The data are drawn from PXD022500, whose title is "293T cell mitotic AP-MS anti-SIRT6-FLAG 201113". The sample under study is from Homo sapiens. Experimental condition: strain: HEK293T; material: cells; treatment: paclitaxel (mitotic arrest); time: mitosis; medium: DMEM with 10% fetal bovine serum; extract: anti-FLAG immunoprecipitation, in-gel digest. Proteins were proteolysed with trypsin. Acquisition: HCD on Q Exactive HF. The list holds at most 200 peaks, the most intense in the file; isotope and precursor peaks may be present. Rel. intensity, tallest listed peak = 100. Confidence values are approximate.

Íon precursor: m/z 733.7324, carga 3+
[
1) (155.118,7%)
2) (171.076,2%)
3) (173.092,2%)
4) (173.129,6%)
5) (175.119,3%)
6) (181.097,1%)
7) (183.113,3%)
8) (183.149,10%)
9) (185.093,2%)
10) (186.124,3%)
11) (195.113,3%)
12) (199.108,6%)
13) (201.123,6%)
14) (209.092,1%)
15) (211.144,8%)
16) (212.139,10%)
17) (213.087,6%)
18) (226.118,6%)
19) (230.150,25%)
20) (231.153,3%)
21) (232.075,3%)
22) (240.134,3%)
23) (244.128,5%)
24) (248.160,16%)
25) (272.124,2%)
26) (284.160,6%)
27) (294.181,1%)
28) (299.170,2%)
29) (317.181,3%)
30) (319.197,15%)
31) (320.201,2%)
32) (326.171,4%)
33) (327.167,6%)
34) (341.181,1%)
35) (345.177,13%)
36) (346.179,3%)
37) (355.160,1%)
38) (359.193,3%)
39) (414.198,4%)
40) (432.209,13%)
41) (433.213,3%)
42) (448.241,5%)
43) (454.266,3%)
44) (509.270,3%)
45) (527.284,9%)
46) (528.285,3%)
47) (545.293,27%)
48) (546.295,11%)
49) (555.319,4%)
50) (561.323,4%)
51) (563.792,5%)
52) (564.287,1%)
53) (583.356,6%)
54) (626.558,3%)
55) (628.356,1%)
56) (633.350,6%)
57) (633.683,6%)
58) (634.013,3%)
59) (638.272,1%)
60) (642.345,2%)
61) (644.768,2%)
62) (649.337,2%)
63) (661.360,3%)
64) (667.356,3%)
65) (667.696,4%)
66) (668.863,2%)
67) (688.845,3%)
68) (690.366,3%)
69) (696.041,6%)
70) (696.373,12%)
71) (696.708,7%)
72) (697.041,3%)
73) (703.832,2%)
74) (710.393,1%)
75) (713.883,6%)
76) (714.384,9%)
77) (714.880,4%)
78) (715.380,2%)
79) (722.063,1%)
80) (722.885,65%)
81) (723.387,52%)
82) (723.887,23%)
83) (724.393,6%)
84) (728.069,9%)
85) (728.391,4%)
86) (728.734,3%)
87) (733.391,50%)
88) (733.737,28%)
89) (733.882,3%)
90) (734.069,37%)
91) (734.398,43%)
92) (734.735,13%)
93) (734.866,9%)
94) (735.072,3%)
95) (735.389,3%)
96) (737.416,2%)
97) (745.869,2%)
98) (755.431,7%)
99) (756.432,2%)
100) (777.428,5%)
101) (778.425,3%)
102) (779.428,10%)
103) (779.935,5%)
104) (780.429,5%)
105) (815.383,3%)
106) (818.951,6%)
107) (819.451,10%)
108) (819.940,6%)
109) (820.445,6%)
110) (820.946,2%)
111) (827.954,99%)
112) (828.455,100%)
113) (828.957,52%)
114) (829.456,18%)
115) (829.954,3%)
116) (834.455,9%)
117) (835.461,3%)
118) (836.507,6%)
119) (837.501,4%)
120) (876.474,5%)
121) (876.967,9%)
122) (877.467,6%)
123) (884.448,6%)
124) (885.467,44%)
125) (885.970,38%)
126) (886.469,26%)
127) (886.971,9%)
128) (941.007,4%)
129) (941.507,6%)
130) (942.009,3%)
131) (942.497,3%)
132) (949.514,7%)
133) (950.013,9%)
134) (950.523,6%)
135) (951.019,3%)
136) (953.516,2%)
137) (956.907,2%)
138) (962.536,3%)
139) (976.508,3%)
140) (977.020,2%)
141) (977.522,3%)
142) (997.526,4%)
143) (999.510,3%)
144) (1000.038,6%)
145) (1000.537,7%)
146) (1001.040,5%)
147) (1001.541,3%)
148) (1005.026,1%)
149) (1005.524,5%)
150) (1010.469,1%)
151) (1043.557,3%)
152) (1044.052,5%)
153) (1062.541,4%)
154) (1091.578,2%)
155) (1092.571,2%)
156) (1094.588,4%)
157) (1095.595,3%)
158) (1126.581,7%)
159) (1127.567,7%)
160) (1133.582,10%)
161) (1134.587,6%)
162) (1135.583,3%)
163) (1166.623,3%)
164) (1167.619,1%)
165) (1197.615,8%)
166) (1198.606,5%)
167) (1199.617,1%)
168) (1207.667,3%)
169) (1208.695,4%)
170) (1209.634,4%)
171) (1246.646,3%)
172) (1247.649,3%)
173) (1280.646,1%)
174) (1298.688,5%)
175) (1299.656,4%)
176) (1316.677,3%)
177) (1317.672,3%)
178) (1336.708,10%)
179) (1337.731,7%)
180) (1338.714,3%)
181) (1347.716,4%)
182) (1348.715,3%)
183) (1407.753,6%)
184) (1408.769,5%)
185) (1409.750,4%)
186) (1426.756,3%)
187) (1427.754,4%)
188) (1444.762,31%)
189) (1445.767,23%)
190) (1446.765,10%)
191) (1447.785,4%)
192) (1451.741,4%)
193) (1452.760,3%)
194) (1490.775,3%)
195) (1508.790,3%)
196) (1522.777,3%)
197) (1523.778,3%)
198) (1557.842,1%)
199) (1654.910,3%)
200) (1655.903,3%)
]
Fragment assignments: internal-AT = 173.09 | a2 = 173.13 | internal-PT-18 = 181.10 | b2-18 = 183.11 | internal-PL-28 = 183.15 | internal-DP-28 = 185.09 | internal-PT = 199.11 | b2 = 201.12 | internal-PL = 211.14 | internal-DP = 213.09 | y2-18 = 230.15 | y2-18 isotope = 231.15 | internal-KD = 244.13 | y2 = 248.16 | b3-18 = 284.16 | internal-STK-18 = 299.17 | internal-STK = 317.18 | y3 = 319.20 | y3 isotope = 320.20 | internal-DPL = 326.17 | internal-TKD-18 = 327.17 | internal-KDP = 341.18 | internal-TKD = 345.18 | internal-TKD isotope = 346.18 | internal-STKD = 432.21 | internal-STKD isotope = 433.21 | y4 = 448.24 | internal-KDPL = 454.27 | b5-18 = 527.28 | b5-18 isotope = 528.29 | b5 = 545.29 | b5 isotope = 546.30 | y5 = 561.32 | y17^3 = 633.35 | y17^3 isotope = 633.68 | y17^3 2nd isotope = 634.01 | b6 = 642.35 | y6 = 690.37 | y19^3 = 696.04 | y19^3 isotope = 696.37 | y19^3 2nd isotope = 696.71 | y19^3 3rd isotope = 697.04 | y13-18^2 = 713.88 | y13-18^2 isotope = 714.38 | y13-18^2 2nd isotope = 714.88 | y13-18^2 3rd isotope = 715.38 | y13^2 = 722.89 | y13^2 isotope = 723.39 | y13^2 2nd isotope = 723.89 | y13^2 3rd isotope = 724.39 | p^3 = 733.74 | p^3 isotope = 734.07 | p^3 2nd isotope = 734.40 | p^3 3rd isotope = 734.74 | b7-18 = 737.42 | b7 = 755.43 | b7 isotope = 756.43 | y14^2 = 779.43 | y14^2 isotope = 779.94 | y15-18^2 = 818.95 | y15-18^2 isotope = 819.45 | b15^2 = 819.94 | b15^2 isotope = 820.45 | b15^2 2nd isotope = 820.95 | y15^2 = 827.95 | y15^2 isotope = 828.46 | y15^2 2nd isotope = 828.96 | y15^2 3rd isotope = 829.46 | b16^2 = 876.47 | y16^2 = 885.47 | y16^2 isotope = 885.97 | y16^2 2nd isotope = 886.47 | y16^2 3rd isotope = 886.97 | b17^2 = 941.01 | b17^2 isotope = 941.51 | b17^2 2nd isotope = 942.01 | y17^2 = 949.51 | y17^2 isotope = 950.01 | y17^2 2nd isotope = 950.52 | y17^2 3rd isotope = 951.02 | y18^2 = 1000.04 | y18^2 isotope = 1000.54 | y18^2 2nd isotope = 1001.04 | y18^2 3rd isotope = 1001.54 | y19^2 = 1043.56 | y19^2 isotope = 1044.05 | y9 = 1062.54 | y10 = 1133.58 | y10 isotope = 1134.59 | y10 2nd isotope = 1135.58 | b12-17 = 1207.67 | y12 = 1347.72 | y12 isotope = 1348.72 | y13-18 = 1426.76 | y13-18 isotope = 1427.75 | y13 = 1444.76 | y13 isotope = 1445.77 | y13 2nd isotope = 1446.77 | y14 = 1557.84 | y15 = 1654.91 | y15 isotope = 1655.90
Candidate sequences:
  LSTKDPLPTIASREEIEATK, probability 99%
Matched intensity: 74% | Bonds covered: 15 of 19 | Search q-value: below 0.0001 | Residues the ladder does not order: T9-I10, S12-E14, T19-K20